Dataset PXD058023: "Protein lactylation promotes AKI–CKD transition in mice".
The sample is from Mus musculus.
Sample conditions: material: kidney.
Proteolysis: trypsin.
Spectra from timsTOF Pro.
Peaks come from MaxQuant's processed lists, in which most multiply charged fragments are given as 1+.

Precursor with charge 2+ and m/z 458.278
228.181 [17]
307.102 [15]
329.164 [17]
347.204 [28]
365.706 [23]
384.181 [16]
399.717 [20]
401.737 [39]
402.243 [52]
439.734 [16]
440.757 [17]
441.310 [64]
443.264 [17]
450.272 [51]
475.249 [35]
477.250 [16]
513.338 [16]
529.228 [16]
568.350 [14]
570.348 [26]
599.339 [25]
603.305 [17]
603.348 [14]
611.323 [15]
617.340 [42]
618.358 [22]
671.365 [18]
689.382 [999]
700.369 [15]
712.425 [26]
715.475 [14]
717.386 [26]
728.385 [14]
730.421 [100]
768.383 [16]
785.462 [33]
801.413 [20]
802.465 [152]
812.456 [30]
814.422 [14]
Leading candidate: LIK[hydroxyisobutyryl]EAAGK
Assignment confidence: fairly high
Runners-up: none
Chemical formula: C41H74N10O13; Theoretical neutral mass: 914.5437 Da; Explained intensity: 64%; Bonds covered: 5 of 7; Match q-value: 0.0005; Order not fixed by the main ion series: G7-K8
What each peak is:
475.249  y5
689.382  y6
802.465  y7
401.737  y7^2
441.310  b3
570.348  b4
712.425  b6
671.365  y6-H2O